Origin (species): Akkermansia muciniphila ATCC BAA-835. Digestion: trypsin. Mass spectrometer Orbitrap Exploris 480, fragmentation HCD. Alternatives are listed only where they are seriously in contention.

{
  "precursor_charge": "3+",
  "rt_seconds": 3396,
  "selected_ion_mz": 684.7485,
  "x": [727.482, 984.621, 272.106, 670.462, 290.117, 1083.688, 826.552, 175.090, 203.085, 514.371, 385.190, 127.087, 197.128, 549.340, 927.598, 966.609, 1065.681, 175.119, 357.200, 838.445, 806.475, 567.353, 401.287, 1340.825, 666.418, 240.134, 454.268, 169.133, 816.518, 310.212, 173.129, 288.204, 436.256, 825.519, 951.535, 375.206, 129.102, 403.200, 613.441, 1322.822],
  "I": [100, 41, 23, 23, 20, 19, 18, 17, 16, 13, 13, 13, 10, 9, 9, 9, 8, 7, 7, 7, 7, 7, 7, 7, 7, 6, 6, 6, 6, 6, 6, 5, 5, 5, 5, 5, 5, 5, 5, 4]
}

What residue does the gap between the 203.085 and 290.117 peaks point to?
The observed gap, 87.032, agrees with the residue mass of serine (S), 87.032.

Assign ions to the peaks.
int PV-CO 169.133, a2 175.090, y1 175.119, int PV 197.128, b2 203.085, b3-H2O 272.106, y2 288.204, b3 290.117, int LPV 310.212, a4 375.206, b4-H2O 385.190, y3 401.287, b4 403.200, int PVIGS 454.268, y4 514.371, int PVIGSI 567.353, y5 613.441, y6 670.462, y7 727.482, y17-H2O^2 816.518, y17^2 825.519, y8 826.552, b9-H2O 838.445, y9 927.598, b10-H2O 951.535, y10-H2O 966.609, y10 984.621, y11-H2O 1065.681, y11 1083.688, y14-H2O 1322.822, y14 1340.825

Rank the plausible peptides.
AMSLPVIGSIVGTVGGVLLIR [very strong, 99%]

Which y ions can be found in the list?
y1, y2, y3, y4, y5, y6, y7, y8, y9, y10, y11, y14 and y17.

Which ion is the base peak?
That peak, m/z 727.482, is y7: the last 7 residues (GGVLLIR), charge 1+.